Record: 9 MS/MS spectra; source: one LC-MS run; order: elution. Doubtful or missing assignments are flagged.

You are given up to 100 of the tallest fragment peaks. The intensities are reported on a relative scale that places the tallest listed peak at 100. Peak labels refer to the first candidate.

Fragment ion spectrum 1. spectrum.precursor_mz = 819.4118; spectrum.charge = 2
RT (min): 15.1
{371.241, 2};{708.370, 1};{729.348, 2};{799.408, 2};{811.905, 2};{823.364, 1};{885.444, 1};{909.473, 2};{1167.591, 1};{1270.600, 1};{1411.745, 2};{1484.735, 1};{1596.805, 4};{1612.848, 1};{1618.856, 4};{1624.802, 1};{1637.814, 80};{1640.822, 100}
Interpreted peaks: 909.473 is y8, 371.241 is b3 +LRT, 729.348 is b6 +EGD(+57.02), 885.444 is b8 +GV, 1637.814 is precursor
Interpretation: LRTEGD(+57.02)GVYTLNDK - 0.15; alternatively LRTE(+57.02)GDGVYTLNDK - 0.15; alternatively (+57.02)-LRTEGDGVYTLNDK - 0.05
Too few site-determining ions to place the modification firmly.

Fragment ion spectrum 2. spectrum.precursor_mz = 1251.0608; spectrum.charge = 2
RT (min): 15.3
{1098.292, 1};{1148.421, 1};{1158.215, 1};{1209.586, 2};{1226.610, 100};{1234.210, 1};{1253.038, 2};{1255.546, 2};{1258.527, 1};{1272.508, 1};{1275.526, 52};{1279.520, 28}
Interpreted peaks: nothing assigned
Interpretation: no confident match

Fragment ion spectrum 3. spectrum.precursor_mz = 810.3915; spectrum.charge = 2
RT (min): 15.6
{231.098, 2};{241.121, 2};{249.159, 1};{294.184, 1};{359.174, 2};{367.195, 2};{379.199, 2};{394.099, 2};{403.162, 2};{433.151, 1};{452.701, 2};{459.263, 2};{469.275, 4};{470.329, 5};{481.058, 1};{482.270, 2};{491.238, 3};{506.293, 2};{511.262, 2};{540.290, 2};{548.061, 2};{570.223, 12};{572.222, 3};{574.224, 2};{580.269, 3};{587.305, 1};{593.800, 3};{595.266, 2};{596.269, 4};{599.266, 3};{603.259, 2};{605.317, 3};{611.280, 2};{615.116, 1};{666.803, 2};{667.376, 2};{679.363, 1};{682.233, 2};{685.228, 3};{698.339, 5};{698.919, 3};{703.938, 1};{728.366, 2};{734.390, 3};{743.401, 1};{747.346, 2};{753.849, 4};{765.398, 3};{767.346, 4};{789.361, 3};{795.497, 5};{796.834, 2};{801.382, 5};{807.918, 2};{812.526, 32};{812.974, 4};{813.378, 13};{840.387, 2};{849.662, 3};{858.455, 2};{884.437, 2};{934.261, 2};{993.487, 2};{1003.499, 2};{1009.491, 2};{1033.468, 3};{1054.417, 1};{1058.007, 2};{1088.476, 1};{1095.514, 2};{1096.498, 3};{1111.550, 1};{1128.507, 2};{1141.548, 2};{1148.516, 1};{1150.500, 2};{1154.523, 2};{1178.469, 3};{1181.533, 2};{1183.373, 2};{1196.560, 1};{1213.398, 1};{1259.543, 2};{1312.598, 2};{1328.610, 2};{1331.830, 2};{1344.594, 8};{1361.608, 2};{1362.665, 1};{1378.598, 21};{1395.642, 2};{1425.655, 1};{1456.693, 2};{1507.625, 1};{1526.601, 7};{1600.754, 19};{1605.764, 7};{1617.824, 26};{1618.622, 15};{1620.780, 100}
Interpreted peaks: 599.266 is y4, 1033.468 is y8, 1148.516 is y9 +D, 1378.598 is y11 +TE, 753.849 is y12 2+ +K, 587.305 is b5, 858.455 is b8 +TAV, 511.262 is b9 2+ +Y, 1344.594 is b11 +YC(+57.02), 1259.543 is y10-H2O, 1003.499 is b9-H2O, 801.382 is precursor-H2O 2+
Interpretation: LKTEDTAVYYC(+57.02)TR - 0.70

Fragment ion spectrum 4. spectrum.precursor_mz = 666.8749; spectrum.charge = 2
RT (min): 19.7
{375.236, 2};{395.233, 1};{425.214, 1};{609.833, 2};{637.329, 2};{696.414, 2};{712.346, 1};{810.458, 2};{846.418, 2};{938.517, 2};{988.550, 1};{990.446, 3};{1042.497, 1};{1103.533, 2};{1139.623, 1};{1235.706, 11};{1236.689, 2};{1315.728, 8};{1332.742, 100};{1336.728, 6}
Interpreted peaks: 375.236 is y3 +LSR, 696.414 is y6 +AHI, 810.458 is y7 +N, 938.517 is y8 +Q, 395.233 is b4, 637.329 is b6 +QN, 609.833 is y11-NH3 2+, 1332.742 is precursor
Interpretation: PPTVQNAHILSR - 0.90
Source protein: Complement factor H-related protein 1 (CFHR1, Q03591)
Protein positions: 150-161
Specificity: one end was not made by the enzyme

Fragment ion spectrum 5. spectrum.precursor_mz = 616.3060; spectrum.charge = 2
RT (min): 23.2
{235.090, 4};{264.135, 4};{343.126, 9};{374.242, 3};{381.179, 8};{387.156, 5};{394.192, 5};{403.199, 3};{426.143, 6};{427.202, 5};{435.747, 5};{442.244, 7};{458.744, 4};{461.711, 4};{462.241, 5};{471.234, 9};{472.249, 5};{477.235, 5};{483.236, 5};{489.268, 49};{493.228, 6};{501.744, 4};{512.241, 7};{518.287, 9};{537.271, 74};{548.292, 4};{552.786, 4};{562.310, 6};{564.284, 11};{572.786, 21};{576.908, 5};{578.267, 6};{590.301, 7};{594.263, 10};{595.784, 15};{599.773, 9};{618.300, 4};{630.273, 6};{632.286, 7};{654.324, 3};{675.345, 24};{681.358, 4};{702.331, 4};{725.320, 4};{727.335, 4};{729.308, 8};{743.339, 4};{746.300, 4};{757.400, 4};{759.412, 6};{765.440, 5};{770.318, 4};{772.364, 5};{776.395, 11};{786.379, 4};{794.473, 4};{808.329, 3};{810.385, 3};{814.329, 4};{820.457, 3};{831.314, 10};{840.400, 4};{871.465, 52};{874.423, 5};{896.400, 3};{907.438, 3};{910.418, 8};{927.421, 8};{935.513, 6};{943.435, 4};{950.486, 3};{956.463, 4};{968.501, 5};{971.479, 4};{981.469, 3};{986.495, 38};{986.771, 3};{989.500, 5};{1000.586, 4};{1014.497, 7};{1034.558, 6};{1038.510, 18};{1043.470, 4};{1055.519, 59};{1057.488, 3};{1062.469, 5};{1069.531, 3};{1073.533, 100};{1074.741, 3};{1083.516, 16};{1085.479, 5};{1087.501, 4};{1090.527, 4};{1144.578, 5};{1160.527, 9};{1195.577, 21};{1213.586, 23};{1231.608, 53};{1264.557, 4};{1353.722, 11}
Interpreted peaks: 374.242 is y3 +NLK, 489.268 is y4 +D, 675.345 is y5 +W, 871.465 is y7 +LT(-18.01), 986.495 is y8 +D, 1073.533 is y9 +S, 537.271 is y9 2+, 1144.578 is y10 +A, 572.786 is y10 2+, 743.339 is b7, 1085.479 is b10 +DNL, 472.249 is y4-NH3, 968.501 is y8-H2O, 1055.519 is y9-H2O, 343.126 is b4-H2O, 725.320 is b7-H2O
Interpretation: SASDLT(-18.01)WDNLK - 0.70

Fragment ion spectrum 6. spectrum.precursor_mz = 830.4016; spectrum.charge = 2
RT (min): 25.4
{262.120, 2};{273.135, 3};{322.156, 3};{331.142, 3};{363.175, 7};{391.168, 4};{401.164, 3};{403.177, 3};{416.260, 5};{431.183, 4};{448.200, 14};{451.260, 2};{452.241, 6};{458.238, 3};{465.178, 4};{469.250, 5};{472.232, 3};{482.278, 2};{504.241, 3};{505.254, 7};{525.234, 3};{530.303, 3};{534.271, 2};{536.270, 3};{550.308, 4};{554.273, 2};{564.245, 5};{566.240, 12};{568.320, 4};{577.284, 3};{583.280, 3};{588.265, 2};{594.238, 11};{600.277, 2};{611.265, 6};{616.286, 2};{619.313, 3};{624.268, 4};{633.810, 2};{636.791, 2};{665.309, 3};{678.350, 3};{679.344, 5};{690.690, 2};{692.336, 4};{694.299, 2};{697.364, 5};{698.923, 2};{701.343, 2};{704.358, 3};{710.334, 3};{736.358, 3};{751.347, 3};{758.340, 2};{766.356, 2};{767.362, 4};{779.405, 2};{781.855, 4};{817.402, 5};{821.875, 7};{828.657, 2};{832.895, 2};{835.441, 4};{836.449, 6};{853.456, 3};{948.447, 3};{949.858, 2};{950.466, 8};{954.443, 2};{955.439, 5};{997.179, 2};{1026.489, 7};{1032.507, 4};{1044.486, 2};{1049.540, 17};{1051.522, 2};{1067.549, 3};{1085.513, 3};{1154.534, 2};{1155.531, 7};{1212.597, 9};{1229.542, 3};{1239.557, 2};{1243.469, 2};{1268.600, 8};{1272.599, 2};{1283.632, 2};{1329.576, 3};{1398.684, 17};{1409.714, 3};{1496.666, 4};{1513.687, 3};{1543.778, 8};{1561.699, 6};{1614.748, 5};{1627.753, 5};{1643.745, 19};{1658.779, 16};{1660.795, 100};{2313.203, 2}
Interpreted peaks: nothing assigned
Interpretation: unidentified

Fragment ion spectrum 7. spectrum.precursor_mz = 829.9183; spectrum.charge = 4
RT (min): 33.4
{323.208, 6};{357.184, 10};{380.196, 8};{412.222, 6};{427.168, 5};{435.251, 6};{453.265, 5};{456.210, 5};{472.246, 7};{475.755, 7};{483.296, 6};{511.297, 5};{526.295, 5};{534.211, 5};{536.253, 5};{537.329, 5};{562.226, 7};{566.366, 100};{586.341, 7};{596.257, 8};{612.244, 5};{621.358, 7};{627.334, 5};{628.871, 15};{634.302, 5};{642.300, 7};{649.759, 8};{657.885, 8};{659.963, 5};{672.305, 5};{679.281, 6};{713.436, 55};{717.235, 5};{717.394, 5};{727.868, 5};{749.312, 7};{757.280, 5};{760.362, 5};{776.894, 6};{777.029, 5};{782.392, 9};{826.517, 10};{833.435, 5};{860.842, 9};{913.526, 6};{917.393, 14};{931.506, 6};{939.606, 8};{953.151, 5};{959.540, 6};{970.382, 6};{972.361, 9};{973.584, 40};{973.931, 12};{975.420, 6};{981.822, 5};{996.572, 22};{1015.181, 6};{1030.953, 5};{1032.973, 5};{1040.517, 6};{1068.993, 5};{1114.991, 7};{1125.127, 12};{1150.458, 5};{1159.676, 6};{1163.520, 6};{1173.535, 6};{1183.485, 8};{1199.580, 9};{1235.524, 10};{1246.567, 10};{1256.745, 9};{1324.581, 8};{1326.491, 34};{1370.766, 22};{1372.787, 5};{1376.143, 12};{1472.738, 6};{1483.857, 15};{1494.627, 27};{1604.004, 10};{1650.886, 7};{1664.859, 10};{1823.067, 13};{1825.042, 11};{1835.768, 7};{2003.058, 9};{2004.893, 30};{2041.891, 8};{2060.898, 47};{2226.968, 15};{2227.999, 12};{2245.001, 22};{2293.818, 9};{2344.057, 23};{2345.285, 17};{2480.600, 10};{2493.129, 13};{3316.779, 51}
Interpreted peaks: 566.366 is y5, 713.436 is y6 +F, 826.517 is y7 +L, 973.584 is y8 +F, 1159.676 is y10 +SV, 1256.745 is y11 +P, 628.871 is y11 2+, 1370.766 is y13 +GG, 1483.857 is y14 +L, 1823.067 is y17 +PEL, 2345.285 is y22, 972.361 is b8, 1326.491 is b11 +PPC(+57.02), 860.842 is b15 2+, 917.393 is b16 2+ +L, 973.931 is b17 2+ +L, 2060.898 is b19 +GG, 1030.953 is b19 2+, 2245.001 is b21 +PS, 2344.057 is b22 +V, 1376.143 is b25 2+ +FLF, 2226.968 is b21-H2O, 2227.999 is b21-NH3, 1163.520 is b22-H2O 2+, 323.208 is internal PPK, 621.358 is internal PAPELL
Interpretation: SC(+57.02)DKT(-18.01)HTC(+57.02)PPC(+57.02)PAPELLGGPSVFLFPPKPK - 0.10; alternatively SC(+57.02)DKTHT(-18.01)C(+57.02)PPC(+57.02)PAPELLGGPSVFLFPPKPK - 0.10; alternatively S(-18.01)C(+57.02)DKTHTC(+57.02)PPC(+57.02)PAPELLGGPSVFLFPPKPK - 0.10; alternatively SC(+57.02)D(-18.01)KTHTC(+57.02)PPC(+57.02)PAPELLGGPSVFLFPPKPK - 0.05
Too few site-determining ions to place the modification firmly.

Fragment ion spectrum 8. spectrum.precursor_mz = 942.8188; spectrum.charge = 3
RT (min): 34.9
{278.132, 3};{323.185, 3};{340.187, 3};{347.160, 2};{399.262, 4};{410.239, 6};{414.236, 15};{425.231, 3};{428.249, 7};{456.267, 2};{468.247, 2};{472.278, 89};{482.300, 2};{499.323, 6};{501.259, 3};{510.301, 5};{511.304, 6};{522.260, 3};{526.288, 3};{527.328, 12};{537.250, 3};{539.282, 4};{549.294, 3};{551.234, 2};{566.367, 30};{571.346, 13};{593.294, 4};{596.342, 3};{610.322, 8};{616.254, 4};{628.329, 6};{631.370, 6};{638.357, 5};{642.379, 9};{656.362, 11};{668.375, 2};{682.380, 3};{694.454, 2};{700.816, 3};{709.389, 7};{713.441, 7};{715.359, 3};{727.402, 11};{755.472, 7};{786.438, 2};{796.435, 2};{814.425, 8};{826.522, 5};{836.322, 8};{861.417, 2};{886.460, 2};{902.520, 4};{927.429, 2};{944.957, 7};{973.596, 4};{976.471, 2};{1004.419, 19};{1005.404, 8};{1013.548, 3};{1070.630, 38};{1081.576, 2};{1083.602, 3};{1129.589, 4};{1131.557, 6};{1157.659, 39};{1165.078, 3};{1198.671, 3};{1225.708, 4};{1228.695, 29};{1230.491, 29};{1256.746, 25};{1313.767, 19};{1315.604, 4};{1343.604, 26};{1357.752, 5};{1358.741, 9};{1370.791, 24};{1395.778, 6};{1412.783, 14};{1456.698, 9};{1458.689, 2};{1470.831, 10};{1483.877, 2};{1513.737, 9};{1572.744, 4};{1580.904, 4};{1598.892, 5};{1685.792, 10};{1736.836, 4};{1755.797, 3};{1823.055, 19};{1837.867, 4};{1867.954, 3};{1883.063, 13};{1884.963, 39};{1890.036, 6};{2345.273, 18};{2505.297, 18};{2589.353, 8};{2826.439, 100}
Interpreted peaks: 566.367 is y5, 713.441 is y6 +F, 826.522 is y7 +L, 973.596 is y8 +F, 1256.746 is y11 +PSV, 1313.767 is y12 +G, 1370.791 is y13 +G, 1483.877 is y14 +L, 1823.055 is y17 +PEL, 2345.273 is y22, 2505.297 is y23 +C(+57.02), 836.322 is b7, 1004.419 is b9 +PA, 551.234 is b10 2+ +P, 1230.491 is b11 +E, 1343.604 is b12 +L, 1456.698 is b13 +L, 927.429 is b18 2+, 571.346 is y10-H2O 2+, 2589.353 is y24-NH3, 1315.604 is a12, 340.187 is internal PEL
Interpretation: T(-18.01)HTC(+57.02)PPC(+57.02)PAPELLGGPSVFLFPPKPK - 0.45; alternatively THT(-18.01)C(+57.02)PPC(+57.02)PAPELLGGPSVFLFPPKPK - 0.45
Too few site-determining ions to place the modification firmly.

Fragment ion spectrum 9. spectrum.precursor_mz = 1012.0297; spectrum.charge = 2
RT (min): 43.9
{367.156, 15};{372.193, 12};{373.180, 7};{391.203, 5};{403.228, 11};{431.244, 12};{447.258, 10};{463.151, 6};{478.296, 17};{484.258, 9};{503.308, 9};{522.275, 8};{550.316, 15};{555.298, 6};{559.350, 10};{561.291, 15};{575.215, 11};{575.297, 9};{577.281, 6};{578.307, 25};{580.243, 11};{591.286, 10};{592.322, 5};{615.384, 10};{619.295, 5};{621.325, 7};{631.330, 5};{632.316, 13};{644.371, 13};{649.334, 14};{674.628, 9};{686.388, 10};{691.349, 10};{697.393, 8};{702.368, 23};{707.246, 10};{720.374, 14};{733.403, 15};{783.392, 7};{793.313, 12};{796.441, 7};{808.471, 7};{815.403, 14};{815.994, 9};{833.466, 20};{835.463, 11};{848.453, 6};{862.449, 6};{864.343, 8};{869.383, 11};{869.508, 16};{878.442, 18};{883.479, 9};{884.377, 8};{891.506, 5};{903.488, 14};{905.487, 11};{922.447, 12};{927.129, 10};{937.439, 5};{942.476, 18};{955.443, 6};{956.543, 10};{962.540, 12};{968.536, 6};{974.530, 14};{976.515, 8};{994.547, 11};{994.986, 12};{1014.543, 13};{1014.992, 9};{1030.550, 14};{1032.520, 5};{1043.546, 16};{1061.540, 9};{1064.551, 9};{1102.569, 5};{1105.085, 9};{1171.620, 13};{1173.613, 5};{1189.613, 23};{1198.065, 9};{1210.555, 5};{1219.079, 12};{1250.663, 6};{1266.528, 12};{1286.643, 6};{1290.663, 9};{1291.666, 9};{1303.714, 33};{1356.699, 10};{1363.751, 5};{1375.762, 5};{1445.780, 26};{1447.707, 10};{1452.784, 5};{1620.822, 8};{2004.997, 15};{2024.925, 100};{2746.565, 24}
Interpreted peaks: 903.488 is y8, 974.530 is y9 +A, 1061.540 is y10 +S, 1445.780 is y14, 578.307 is b5, 649.334 is b6 +A, 720.374 is b7 +A, 833.466 is b8 +I, 1290.663 is b13, 1043.546 is y10-H2O, 522.275 is y10-H2O 2+, 1286.643 is y12-NH3, 1356.699 is y13-H2O, 631.330 is b6-H2O, 702.368 is b7-H2O, 1032.520 is b10-NH3, 1102.569 is b11-H2O, 1291.666 is b13 isotope
Interpretation: FSMLVAAIQ(+0.98)SAGLTETLNR - 0.35; alternatively FSMLVAAIQSAGLTETLNR isolated at M+1 - 0.20
Deamidation and a 13C precursor both add about 1 Da.

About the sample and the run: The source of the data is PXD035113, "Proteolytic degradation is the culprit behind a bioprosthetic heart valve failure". Sample species: Homo sapiens. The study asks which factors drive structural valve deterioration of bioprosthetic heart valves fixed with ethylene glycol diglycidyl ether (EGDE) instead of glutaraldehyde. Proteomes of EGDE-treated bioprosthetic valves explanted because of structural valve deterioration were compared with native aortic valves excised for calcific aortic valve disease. Enzymatic digestion was performed using trypsin. Acquired on maXis.